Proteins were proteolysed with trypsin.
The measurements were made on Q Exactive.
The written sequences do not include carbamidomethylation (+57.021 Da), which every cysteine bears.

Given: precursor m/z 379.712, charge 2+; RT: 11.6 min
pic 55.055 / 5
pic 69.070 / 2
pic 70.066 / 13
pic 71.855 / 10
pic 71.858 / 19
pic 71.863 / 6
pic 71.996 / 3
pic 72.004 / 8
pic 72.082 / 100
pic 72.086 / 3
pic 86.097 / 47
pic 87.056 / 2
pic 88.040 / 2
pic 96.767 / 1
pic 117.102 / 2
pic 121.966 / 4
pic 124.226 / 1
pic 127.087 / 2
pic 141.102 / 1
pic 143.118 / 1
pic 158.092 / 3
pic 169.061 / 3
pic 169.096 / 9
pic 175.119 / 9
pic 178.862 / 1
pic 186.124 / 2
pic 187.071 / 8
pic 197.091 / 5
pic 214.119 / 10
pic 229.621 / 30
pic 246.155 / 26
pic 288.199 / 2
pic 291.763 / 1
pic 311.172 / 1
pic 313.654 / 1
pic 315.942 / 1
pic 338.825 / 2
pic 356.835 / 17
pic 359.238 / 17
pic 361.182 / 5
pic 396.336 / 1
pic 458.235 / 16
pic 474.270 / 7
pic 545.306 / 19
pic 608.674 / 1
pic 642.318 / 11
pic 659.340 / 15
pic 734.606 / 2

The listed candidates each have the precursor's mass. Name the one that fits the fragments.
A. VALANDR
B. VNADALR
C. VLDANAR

B, VNADALR.

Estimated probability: 0.99
Fragment ions:
imm. V: 72.082
imm. L/I: 86.097
imm. N: 87.056
imm. D: 88.040
y1-NH3: 158.092
y1: 175.119
a2: 186.124
AD internal: 187.071
b2-NH3: 197.091
b2: 214.119
y2: 288.199
y3: 359.238
y4: 474.270
y5: 545.306
y6-NH3: 642.318
y6: 659.340